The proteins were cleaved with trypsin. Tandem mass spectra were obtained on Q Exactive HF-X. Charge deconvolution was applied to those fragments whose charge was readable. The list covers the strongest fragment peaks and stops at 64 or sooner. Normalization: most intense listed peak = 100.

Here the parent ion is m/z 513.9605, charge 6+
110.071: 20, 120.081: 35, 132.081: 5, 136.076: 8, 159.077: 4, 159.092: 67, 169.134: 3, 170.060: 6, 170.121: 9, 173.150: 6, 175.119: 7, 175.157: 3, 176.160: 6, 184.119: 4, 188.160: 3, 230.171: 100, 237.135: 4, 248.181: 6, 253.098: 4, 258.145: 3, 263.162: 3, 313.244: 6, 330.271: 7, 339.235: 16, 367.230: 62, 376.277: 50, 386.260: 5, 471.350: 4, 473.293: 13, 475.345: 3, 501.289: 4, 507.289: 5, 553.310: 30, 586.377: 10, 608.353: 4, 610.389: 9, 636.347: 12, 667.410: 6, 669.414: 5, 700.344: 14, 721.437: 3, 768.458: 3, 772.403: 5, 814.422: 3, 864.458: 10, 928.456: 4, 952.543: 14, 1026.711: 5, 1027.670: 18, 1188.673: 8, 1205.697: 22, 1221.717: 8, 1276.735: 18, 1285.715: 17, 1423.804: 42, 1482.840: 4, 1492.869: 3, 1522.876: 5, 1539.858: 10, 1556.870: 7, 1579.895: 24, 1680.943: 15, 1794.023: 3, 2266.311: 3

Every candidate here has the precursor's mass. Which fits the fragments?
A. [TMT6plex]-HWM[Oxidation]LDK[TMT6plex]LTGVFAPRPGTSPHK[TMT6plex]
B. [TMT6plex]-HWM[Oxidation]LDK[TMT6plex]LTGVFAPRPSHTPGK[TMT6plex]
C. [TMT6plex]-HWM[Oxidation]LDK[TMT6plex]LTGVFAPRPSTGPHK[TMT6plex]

Answer: C ([TMT6plex]-HWM[Oxidation]LDK[TMT6plex]LTGVFAPRPSTGPHK[TMT6plex]). How many b and y ions does each candidate match? 18 for A, 18 for B and 20 for C.

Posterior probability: 99%
Fragment assignments: 230.17: tag ion; 159.09: W immonium; 367.23: b1; 376.28: y1; 1423.80: y11; 120.08: F immonium; 553.31: b2; 1579.90: y13; 1205.70: y9; 110.07: H immonium; 1276.74: y10; 1285.72: b6; 339.24: a1; 1680.94: y14; 952.54: y7; 700.34: b3; 473.29: int(DK[TMT6plex]); 636.35: b3-CH4SO; 864.46: b5-CH4SO; 586.38: int(LDK[TMT6plex]); 610.39: y3; 1221.72: b6-CH4SO; 1188.67: y9-NH3; 1556.87: b9; 667.41: y4; 1522.88: y12; 159.08: int(TG); 184.12: b1++; 928.46: b5; 471.35: int(K[TMT6plex]L); 1492.87: b9-CH4SO; 258.15: int(TGV); 768.46: y5; 1794.02: y15; 2266.31: y17